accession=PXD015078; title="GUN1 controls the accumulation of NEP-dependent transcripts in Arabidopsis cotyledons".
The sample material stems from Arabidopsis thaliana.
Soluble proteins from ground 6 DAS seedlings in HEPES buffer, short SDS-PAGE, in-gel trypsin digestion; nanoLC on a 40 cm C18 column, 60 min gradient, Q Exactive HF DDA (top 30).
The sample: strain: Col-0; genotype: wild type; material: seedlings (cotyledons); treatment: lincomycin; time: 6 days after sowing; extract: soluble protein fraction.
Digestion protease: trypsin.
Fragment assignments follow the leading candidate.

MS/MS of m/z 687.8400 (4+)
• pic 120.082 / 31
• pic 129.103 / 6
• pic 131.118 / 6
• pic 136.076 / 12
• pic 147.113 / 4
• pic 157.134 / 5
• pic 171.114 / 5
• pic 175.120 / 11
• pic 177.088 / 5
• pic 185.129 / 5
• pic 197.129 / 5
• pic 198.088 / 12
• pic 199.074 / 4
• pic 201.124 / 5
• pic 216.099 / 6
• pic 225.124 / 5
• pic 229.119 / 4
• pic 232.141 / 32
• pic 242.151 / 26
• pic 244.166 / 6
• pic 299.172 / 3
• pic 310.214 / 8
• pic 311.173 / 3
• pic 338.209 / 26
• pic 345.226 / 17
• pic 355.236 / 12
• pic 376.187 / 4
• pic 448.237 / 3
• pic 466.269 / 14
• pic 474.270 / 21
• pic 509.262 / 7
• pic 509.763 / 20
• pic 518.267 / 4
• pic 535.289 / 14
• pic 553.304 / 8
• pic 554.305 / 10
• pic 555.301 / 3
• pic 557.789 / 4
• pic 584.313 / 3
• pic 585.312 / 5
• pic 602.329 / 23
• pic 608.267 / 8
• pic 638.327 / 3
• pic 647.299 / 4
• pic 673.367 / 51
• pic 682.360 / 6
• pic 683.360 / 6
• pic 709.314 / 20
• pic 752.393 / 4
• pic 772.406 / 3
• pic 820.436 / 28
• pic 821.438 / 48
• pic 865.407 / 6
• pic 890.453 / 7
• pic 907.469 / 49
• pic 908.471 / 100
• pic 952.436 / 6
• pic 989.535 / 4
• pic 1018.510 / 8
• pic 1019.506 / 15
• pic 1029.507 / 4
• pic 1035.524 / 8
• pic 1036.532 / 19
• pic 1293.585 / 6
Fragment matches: 175.12 y1 | 448.24 y3 | 608.27 y4 | 709.31 y5 | 865.41 y7 | 952.44 y8 | 185.13 b2 | 299.17 b3 | 683.36 b7-H2O | 638.33 b12-H2O^2 | 890.45 b17-NH3^2 | 157.13 a2 | 120.08 immonium F
Peptide: LANPTFGDLNHLISATMSGVTC(cam)C(cam)LR
Reliability: 90%
PTMs: carbamidomethylation on C22 and carbamidomethylation on C23; Chemical formula: C116H190N34O37S3; Cleavages seen: 8 of 24